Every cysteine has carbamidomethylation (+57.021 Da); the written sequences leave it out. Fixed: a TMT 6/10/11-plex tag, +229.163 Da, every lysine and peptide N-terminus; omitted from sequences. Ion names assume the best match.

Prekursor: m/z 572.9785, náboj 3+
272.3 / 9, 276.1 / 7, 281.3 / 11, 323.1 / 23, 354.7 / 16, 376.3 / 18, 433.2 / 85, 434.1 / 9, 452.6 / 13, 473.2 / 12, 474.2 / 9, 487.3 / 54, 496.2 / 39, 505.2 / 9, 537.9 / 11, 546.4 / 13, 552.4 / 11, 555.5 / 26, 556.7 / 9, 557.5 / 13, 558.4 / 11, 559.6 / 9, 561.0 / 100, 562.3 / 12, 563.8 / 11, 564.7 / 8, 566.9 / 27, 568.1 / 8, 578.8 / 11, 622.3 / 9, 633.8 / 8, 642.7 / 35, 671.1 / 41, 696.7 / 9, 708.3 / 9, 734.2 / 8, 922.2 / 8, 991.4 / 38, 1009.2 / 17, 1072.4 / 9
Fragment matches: 281.3 (y3(2+)), 354.7 (y4(2+)), 376.3 (y1), 433.2 (y2), 434.1 (y2 isotope), 452.6 (b6-H2O(2+)), 496.2 (b7-H2O(2+)), 505.2 (b7(2+)), 561.0 (y3), 566.9 (p-H2O(3+)), 578.8 (b8(2+)), 633.8 (b9-H2O(2+)), 642.7 (b9(2+)), 671.1 (b10(2+)), 708.3 (y4), 734.2 (b4), 922.2 (b6), 1009.2 (b7)
Possible identities: {"EVFESTSFQGK": "almost certain"}
Formula: C72[13C]8H123N15[15N]2O24; Calculated monoisotopic mass: 1715.9136 Da; Matched intensity: 59%; Bond coverage: 6 of 10; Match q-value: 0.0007; Organism: Mus musculus; Measured neutral mass: 1715.914 Da; Order not fixed by the main ion series: E1-E4, S5-T6

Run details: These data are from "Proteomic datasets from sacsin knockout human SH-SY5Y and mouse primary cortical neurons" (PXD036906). Organism of origin: Mus musculus. Enzyme used for proteolysis: trypsin. Tandem mass spectra were obtained by CID. Fragment masses are of low resolution, good to about 0.5 m/z.